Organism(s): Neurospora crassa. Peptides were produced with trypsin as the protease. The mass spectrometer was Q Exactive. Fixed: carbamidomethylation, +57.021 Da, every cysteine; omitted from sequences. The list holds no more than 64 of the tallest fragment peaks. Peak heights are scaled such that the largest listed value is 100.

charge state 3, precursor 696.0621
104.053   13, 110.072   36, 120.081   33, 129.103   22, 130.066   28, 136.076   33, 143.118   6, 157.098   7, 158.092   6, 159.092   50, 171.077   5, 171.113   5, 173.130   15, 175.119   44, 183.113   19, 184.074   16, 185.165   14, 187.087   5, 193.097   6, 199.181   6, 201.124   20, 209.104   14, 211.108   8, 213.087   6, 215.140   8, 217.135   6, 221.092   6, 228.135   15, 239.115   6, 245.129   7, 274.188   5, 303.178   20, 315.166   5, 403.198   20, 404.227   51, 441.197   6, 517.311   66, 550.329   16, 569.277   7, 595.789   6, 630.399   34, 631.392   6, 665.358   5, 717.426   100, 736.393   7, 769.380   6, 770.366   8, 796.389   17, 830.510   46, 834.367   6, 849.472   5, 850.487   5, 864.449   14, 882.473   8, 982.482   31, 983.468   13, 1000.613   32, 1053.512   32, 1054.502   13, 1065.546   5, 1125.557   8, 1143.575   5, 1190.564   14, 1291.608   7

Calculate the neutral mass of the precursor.
In daltons, 2085.164, from (m/z − 1.00728) × 3.

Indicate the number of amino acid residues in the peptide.
It contains 22 residues.

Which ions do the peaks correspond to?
{"a2": 129.103, "int. LG-CO": 143.118, "b2": 157.098, "y1-NH3": 158.092, "imm(W)": 159.092, "int. LG": 171.113, "int. SL-CO": 173.130, "y1": 175.119, "int. SL-H2O": 183.113, "int. SL": 201.124, "int. TL": 215.140, "int. LGG": 228.135, "y3": 303.178, "b4": 315.166, "y4": 404.227, "y5": 517.311, "y6": 630.399, "y7": 717.426, "b10-H2O": 769.380, "y8": 830.510, "b11-H2O": 882.473, "y10": 1000.613, "b13-H2O": 1125.557, "b13": 1143.575}

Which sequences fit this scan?
VGGTSLGGGTLWGLLSLLTGAR, confident

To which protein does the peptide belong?
Pantothenate kinase (NCU03154, Q7SEX7), residues 322 to 343.

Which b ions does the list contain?
b2, b4 and b13.

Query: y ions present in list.
y1, y3, y4, y5, y6, y7, y8 and y10.

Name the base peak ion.
The signal at m/z 717.426 is annotated y7: the last 7 residues (SLLTGAR), charge 1+.